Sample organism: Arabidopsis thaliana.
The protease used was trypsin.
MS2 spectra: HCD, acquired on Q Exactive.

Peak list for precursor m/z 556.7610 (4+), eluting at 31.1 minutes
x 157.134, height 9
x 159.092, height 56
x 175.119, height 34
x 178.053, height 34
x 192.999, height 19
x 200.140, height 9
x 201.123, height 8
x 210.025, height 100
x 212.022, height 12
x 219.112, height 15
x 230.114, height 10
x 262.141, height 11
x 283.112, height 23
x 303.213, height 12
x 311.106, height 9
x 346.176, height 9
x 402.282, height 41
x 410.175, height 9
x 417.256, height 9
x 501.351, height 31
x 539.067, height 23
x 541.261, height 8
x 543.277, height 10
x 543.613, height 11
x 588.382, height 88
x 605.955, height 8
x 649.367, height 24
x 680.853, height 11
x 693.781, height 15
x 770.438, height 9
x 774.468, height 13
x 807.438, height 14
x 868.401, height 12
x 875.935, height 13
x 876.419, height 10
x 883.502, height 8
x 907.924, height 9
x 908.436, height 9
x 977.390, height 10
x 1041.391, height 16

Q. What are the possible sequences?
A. M(+15.99)YVTM(+15.99)DRYENDWSVVKR
Probability: 99%

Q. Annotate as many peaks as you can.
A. immonium W at 159.092, y1 at 175.119, internal-VT at 201.123, a2 at 283.112, y2 at 303.213, b2 at 311.106, b3-CH4SO at 346.176, y3 at 402.282, b3 at 410.175, y4 at 501.351, y5 at 588.382, y6 at 774.468, y14-CH4SO^2 at 875.935, y14^2 at 907.924